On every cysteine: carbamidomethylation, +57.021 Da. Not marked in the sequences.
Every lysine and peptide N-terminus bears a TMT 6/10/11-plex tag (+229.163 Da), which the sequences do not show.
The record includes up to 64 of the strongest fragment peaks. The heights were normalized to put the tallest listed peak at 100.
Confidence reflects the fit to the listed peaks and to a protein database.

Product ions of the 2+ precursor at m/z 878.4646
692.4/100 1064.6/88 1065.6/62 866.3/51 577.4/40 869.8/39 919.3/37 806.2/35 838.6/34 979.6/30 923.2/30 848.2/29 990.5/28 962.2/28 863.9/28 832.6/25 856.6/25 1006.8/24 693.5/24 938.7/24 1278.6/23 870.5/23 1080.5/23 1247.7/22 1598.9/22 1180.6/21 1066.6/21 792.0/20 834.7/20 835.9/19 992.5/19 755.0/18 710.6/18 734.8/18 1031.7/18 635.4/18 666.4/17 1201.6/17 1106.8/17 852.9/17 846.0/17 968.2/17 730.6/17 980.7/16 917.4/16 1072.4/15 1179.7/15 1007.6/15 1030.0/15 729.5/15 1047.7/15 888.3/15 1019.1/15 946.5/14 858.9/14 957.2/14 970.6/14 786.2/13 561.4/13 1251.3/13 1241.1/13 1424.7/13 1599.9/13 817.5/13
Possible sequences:
- TFVDNIQTAFNTR, very high, 99%
Modifications: only the fixed ones
Molecular formula: C75[13C]4H123N20[15N]O24
Calculated monoisotopic mass: 1754.9154 Da
Matched intensity: 33%
Bonds covered: 6 of 12
Residues whose order the peaks leave open: T1-F2, T8-R13
Fragment assignments: 577.4 b3 | 692.4 b4 | 693.5 b4 isotope | 806.2 b5 | 869.8 parent-H2O++ | 919.3 b6 | 1047.7 b7 | 1064.6 y9 | 1065.6 y9 isotope | 1179.7 y10 | 1201.6 b9-H2O | 1278.6 y11

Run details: The sample was taken from Homo sapiens. Enzymatic digestion was performed using trypsin. Mass spectrometer: Orbitrap Fusion. Fragmentation method: CID. Fragments were measured at unit resolution, so match them within 0.5 m/z.